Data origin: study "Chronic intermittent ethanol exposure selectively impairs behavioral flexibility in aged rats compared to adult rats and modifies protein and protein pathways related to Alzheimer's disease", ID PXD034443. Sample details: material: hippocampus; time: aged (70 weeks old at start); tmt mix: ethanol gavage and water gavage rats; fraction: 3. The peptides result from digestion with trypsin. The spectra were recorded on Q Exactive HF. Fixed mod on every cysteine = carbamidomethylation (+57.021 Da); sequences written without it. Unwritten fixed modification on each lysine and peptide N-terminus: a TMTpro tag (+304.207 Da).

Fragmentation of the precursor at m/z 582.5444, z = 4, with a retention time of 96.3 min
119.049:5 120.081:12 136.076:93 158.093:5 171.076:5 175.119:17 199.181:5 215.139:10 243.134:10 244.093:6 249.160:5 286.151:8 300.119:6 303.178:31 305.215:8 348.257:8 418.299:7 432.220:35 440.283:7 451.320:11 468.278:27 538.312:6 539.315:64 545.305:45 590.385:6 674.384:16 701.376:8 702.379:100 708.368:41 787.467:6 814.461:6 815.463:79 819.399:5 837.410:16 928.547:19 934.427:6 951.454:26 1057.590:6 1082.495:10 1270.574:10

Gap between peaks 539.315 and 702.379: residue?
The gap is 163.064, which matches tyrosine (Y), residue mass 163.063.

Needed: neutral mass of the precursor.
The expression (m/z − 1.00728) × 4 evaluates to 2326.148 Da.

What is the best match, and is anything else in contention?
YAYLLESTMNEYIEQR, 0.99

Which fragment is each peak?
- 175.119: y1
- 303.178: y2
- 432.220: y3
- 545.305: y4
- 708.368: y5
- 837.410: y6
- 951.454: y7
- 1082.495: y8
- 1270.574: y10
- 468.278: b1
- 539.315: b2
- 702.379: b3
- 815.463: b4
- 928.547: b5
- 1057.590: b6
- 158.093: y1-NH3
- 286.151: y2-NH3
- 819.399: y6-H2O
- 934.427: y7-NH3
- 440.283: a1
- 674.384: a3
- 787.467: a4
- 215.139: LE-CO internal
- 243.134: LE internal
- 244.093: NE internal
- 136.076: imm Y
- 305.215: tag ion

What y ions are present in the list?
y1, y2, y3, y4, y5, y6, y7, y8 and y10.